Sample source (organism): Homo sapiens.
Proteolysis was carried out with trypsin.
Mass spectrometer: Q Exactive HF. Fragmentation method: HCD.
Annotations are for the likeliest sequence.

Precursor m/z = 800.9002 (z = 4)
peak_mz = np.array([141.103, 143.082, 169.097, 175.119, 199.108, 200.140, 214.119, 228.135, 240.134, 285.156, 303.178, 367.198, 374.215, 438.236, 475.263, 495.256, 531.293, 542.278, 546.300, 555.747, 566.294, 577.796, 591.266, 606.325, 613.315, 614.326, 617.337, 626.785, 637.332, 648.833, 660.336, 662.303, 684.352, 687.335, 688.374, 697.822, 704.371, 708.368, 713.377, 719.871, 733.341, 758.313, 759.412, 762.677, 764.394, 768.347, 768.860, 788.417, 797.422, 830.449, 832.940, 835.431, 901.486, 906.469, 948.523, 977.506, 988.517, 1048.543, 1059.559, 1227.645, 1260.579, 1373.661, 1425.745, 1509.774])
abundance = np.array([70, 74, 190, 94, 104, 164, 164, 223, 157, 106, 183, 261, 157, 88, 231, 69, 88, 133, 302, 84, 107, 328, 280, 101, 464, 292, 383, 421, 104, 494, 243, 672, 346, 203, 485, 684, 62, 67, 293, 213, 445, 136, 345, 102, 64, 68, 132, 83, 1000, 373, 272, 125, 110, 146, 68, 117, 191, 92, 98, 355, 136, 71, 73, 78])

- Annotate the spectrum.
  y1 (175.119) | y3 (303.178) | y4 (374.215) | y5 (475.263) | y6 (546.300) | y7 (617.337) | y8 (688.374) | y9 (759.412) | y10 (830.449) | y11 (901.486) | y12 (988.517) | y13 (1059.559) | y15 (1227.645) | y15++ (614.326) | y17 (1425.745) | y17++ (713.377) | y19++ (797.422) | y20++ (832.940) | b7 (758.313) | y17-H2O++ (704.371) | y19-H2O++ (788.417) | b6-H3PO4 (531.293) | b7-H3PO4 (660.336) | b18-H3PO4 (1509.774) | int(PA-CO) (141.103) | int(AA) (143.082) | int(PA) (169.097) | int(PT) (199.108) | int(AAA) (214.119) | int(PAA) (240.134) | int(AAAA) (285.156) | int(PAPT) (367.198) | int(PTPAA) (438.236) | int(PSPAAA) (495.256)

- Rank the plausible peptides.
  * S(ph)PPGPLEPSPAAAAAAAAPAPTPAASAAAAAATAGAR, fairly confident, 90%

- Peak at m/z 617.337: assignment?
  Ion: y7. m/z: 617.337. Corresponds to the last 7 residues (AATAGAR), charge 1+.

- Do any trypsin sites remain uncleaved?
  Missed cleavages: none.

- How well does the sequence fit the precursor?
  That is an error of +1.7 ppm, since the calculated m/z is 800.8989.